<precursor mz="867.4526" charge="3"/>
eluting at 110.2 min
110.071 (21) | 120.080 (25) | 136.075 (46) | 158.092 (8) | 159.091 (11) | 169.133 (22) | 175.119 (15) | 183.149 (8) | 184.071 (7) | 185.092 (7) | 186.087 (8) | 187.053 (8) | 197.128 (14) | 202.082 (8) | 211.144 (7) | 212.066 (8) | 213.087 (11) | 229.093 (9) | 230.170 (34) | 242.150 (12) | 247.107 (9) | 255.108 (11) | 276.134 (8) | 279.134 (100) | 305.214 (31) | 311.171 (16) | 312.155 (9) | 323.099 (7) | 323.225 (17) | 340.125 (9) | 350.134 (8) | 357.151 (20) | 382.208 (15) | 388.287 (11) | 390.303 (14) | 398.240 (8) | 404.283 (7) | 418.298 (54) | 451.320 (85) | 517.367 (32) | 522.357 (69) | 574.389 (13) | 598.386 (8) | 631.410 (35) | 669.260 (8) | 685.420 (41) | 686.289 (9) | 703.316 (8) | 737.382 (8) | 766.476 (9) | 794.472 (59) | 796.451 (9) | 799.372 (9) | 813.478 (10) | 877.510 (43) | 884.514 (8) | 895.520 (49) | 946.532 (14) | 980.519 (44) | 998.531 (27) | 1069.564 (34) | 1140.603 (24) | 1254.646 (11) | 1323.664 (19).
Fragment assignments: y1 = 451.32, y2 = 522.36, Imm-Y = 136.08, y3 = 685.42, tag ion = 305.21, Imm-F = 120.08, b3 = 357.15, int(PVN) = 311.17, int(PVNA) = 382.21, y4 = 813.48, b6-NH3 = 686.29, b7-NH3 = 799.37, y4-NH3 = 796.45, b2 = 229.09, b3-NH3 = 340.13, int(DPV) = 312.16, b6 = 703.32, y5 = 884.51, int(YAD) = 350.13, b2-NH3 = 212.07
Putative peptide: NNQFQALLQYADPVNAQYAK[TMTpro] - 90%
Mods: a TMTpro tag on K20; Matched intensity: 33%; Measured neutral mass: 2599.336 Da; Order not fixed by the main ion series: F4-A6, L7-N15

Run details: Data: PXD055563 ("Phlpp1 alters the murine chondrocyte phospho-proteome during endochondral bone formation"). The analysed material came from Mus musculus. Experimental condition: material: chondrocytes; extract: total protein (unenriched); fraction: 05. For digestion, trypsin was used. Instrument for these spectra: Orbitrap Fusion Lumos.